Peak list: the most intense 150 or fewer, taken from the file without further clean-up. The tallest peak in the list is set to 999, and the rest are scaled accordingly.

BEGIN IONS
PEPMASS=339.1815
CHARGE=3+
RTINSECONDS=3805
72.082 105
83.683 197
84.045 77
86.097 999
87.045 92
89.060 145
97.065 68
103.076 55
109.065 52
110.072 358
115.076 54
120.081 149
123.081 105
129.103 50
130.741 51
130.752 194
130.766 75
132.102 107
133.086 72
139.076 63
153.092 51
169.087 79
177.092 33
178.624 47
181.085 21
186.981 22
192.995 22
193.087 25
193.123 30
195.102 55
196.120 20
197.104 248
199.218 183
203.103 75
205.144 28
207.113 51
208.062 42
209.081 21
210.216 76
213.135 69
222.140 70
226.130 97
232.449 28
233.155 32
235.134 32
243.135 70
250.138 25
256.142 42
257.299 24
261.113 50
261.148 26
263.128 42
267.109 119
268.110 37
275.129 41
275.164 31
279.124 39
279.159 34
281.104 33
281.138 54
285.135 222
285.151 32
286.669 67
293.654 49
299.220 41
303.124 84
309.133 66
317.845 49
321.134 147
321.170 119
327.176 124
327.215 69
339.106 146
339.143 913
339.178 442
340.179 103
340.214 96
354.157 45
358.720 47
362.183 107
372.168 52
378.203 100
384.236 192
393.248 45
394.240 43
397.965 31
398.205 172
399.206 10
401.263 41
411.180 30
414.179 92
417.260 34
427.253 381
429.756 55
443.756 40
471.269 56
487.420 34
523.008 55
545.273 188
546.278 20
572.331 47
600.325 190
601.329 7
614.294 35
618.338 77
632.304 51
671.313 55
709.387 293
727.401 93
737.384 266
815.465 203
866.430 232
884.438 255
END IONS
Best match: GRLGSFHEL (almost certain)
Mods: none
Calculated mass: 1014.5247 Da
Error: -2.0 ppm
Species: Homo sapiens
Observed mass: 1014.523 Da
Order not shown by the fragments: G1-L3
Fragment annotation: [(132.10, "y1"), (261.15, "y2"), (398.21, "y3"), (545.27, "y4"), (632.30, "y5"), (327.22, "b3"), (384.24, "b4"), (471.27, "b5"), (618.34, "b6"), (378.20, "b7(2+)"), (884.44, "b8"), (243.14, "y2-18"), (614.29, "y5-18"), (671.31, "y6-18"), (196.12, "b2-18"), (197.10, "b2-17"), (600.33, "b6-18"), (737.38, "b7-18"), (866.43, "b8-18"), (299.22, "a3"), (267.11, "internal-HE"), (285.14, "internal-FH"), (354.16, "internal-SFH-18"), (372.17, "internal-SFH"), (414.18, "internal-FHE"), (84.05, "imm E-18"), (86.10, "imm L/I"), (110.07, "imm H"), (120.08, "imm F"), (268.11, "internal-HE 13C"), (399.21, "y3 13C"), (546.28, "y4 13C"), (601.33, "b6-18 13C")]

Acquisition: Sample source (organism): Homo sapiens. Sample details: material: xenograft tumor from NSG mouse; clinical group: acute myeloid leukemia; extract: MHC class I peptides. The spectra come from peptides that were not subjected to protease digestion. Spectrometer: Q Exactive HF.